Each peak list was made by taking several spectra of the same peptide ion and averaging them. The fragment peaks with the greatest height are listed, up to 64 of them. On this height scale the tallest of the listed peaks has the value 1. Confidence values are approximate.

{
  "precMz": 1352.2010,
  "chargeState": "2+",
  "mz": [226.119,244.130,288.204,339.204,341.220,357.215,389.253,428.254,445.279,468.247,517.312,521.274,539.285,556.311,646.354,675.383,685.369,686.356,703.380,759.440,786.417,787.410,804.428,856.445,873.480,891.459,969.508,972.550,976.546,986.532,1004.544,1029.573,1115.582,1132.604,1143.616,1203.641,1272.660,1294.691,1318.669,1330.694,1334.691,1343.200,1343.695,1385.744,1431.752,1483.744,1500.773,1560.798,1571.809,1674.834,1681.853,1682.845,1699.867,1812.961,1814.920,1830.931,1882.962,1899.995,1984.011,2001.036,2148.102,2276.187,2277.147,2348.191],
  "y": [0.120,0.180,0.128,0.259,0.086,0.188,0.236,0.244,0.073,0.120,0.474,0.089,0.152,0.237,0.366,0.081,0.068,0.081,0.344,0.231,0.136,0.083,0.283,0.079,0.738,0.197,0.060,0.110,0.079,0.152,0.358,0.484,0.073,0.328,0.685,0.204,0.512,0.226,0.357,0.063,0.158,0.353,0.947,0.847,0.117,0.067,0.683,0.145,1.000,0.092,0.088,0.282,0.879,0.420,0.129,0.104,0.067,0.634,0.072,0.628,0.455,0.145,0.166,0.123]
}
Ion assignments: 288.204 = y2 | 389.253 = y3 | 517.312 = y4 | 646.354 = y5 | 759.440 = y6 | 873.480 = y7 | 972.550 = y8 | 1029.573 = y9 | 1143.616 = y10 | 1272.660 = y11 | 1385.744 = y12 | 1500.773 = y13 | 1571.809 = y14 | 1699.867 = y15 | 1812.961 = y16 | 1899.995 = y17 | 2001.036 = y18 | 2148.102 = y19 | 1294.691 = y23^2 | 244.130 = b2 | 357.215 = b3 | 428.254 = b4 | 556.311 = b5 | 703.380 = b6 | 804.428 = b7 | 891.459 = b8 | 1004.544 = b9 | 1132.604 = b10 | 1203.641 = b11 | 1318.669 = b12 | 1431.752 = b13 | 1560.798 = b14 | 1674.834 = b15 | 1830.931 = b17 | 1483.744 = y13-NH3 | 1681.853 = y15-H2O | 1682.845 = y15-NH3 | 1882.962 = y17-NH3 | 1984.011 = y18-NH3 | 226.119 = b2-H2O | 339.204 = b3-H2O | 539.285 = b5-NH3 | 685.369 = b6-H2O | 686.356 = b6-NH3 | 986.532 = b9-H2O | 1115.582 = b10-NH3 | 675.383 = a6 | 976.546 = a9 | 1343.200 = parent-H2O^2 | 1343.695 = parent-NH3^2
Peptide call: DKLAQFTSLQADLENGVNLEQTIR 99%
Modifications: none; Formula: C116H191N33O41; Monoisotopic mass: 2702.3875 Da; Cleavages seen: 22 of 23; Protein: Formate acetyltransferase 1 (pflB, P09373); Order not shown by the fragments: I23-R24

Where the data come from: The sample comes from Escherichia coli. MS2 fragmentation method: HCD.